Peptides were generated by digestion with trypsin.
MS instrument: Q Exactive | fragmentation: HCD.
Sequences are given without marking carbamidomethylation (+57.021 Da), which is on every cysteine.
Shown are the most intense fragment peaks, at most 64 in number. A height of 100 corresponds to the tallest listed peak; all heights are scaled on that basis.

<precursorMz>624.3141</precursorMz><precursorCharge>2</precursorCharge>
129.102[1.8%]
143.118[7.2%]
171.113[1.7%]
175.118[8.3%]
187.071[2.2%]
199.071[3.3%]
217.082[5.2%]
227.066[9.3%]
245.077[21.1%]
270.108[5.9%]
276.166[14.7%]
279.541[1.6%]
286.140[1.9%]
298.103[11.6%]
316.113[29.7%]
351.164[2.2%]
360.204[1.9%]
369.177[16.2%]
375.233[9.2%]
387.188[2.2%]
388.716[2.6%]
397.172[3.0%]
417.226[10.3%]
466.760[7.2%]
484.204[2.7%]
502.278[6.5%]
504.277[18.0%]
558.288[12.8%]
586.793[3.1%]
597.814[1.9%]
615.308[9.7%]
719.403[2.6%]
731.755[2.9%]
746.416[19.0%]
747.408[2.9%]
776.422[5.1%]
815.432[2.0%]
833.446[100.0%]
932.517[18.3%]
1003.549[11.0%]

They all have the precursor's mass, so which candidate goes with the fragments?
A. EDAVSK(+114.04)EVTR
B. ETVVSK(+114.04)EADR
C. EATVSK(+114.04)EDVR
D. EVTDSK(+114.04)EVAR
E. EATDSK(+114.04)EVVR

Choice A (EDAVSK(+114.04)EVTR). Count of matched b and y ions: 13 for A, 1 for B, 1 for C, 1 for D and 1 for E.

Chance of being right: 99%
Fragment assignments: int. AV-CO = 143.118 | int. AV = 171.113 | y1 = 175.118 | int. DA = 187.071 | a2 = 217.082 | b2-H2O = 227.066 | b2 = 245.077 | y2 = 276.166 | int. DAV = 286.140 | b3-H2O = 298.103 | b3 = 316.113 | y3 = 375.233 | b4-H2O = 397.172 | y6++ = 417.226 | y7++ = 466.760 | b5-H2O = 484.204 | y8++ = 502.278 | y4 = 504.277 | int. VSK(+114.04)E = 558.288 | precursor-H2O++ = 615.308 | y5 = 746.416 | y6-H2O = 815.432 | y6 = 833.446 | y7 = 932.517 | y8 = 1003.549